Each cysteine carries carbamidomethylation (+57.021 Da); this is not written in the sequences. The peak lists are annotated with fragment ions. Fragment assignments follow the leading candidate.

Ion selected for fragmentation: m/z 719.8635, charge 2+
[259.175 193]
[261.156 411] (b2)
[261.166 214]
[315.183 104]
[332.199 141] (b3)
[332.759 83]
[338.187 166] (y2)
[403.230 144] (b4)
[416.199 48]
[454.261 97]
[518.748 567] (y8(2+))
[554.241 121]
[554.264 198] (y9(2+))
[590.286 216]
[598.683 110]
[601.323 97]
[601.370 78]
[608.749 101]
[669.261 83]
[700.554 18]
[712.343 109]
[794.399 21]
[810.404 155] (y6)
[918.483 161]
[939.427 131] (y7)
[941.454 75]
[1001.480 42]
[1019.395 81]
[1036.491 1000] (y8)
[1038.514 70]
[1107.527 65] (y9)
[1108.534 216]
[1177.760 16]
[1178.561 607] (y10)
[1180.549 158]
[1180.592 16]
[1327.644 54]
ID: LFAAPETLEEYR
Estimated probability: 99%
Also possible: -
Modifications: none
Theoretical neutral mass: 1437.7140 Da
Precursor mass error: -1.1 ppm
Share of listed intensity explained: 58%
Bond coverage: 6 of 11
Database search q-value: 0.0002
Observed mass: 1437.712 Da

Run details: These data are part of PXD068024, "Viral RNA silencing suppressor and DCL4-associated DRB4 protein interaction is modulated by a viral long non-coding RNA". The material is from Nicotiana benthamiana. Enzymatic digestion was performed using trypsin.